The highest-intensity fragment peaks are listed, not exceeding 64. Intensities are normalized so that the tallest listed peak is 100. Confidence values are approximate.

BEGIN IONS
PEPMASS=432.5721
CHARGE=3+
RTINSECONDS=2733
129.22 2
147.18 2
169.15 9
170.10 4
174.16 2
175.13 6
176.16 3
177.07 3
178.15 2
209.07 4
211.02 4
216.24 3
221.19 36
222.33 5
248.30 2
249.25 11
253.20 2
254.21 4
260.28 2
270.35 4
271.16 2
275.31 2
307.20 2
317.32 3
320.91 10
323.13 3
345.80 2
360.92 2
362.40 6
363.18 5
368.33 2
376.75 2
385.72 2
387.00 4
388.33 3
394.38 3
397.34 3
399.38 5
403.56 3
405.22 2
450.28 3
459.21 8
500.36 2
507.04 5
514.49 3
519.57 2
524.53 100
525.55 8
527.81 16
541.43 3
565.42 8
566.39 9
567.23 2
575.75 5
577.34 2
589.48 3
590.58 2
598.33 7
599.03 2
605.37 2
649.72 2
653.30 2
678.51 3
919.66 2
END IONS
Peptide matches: {"TFMQETLKLGK": "90%"}
PTMs: none
Formula: C58H98N14O17S
Backbone bonds with an ion: 2 of 10
From protein: Hyaluronidase (SPAM1, A0A8D0XRK2)
Observed mass: 1294.694 Da
Order taken from the database: T1-F2, M3-K8, L9-K11
Interpreted peaks:
* 317.32 = y3 +LGK
* 524.53 = y9++
* 249.25 = b2 +TF
* 566.39 = b10-H2O++
* 221.19 = a2

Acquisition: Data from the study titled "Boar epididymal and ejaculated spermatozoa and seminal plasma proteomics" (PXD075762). The sample was taken from Sus scrofa domesticus. Recorded for this sample: strain: Pietrain; material: epididymal spermatozoa; health: mature fertile; fraction: gel band 16; extract: SDS extraction, SDS-PAGE in-gel tryptic digest. Enzyme: trypsin. For these measurements the instrument was LTQ Orbitrap Velos and fragmentation was done by CID. Fragment m/z values are accurate only to about 0.5.